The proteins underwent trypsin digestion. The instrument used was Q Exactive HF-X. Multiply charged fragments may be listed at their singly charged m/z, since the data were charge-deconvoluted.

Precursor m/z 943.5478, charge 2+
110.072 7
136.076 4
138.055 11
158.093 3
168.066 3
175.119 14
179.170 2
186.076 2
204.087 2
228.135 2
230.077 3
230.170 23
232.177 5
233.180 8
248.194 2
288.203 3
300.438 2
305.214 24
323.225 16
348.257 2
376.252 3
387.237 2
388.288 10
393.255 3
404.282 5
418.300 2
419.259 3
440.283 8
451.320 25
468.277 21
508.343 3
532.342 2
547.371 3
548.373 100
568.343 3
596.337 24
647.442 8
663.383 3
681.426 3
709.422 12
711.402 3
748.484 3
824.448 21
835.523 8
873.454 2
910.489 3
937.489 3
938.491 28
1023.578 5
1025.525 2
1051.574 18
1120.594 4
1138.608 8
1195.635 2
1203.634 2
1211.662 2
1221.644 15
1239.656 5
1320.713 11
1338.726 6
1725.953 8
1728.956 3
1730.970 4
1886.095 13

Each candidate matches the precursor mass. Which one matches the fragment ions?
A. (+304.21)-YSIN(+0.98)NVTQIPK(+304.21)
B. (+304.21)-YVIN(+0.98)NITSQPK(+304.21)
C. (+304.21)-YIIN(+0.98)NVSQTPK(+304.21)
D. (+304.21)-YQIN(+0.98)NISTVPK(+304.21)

(+304.21)-YQIN(+0.98)NISTVPK(+304.21), choice D.

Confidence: 98%
Labelled peaks:
451.320 → y1
548.373 → y2
647.442 → y3
748.484 → y4
835.523 → y5
468.277 → b1
596.337 → b2
709.422 → b3
824.448 → b4
938.491 → b5
1051.574 → b6
1138.608 → b7
1239.656 → b8
1338.726 → b9
1120.594 → b7-H2O
1221.644 → b8-H2O
1320.713 → b9-H2O
440.283 → a1
568.343 → a2
681.426 → a3
1023.578 → a6
1211.662 → a8
1886.095 → precursor
228.135 → int(NI)
230.077 → int(N(+0.98)N)
136.076 → imm. Y
305.214 → intact tag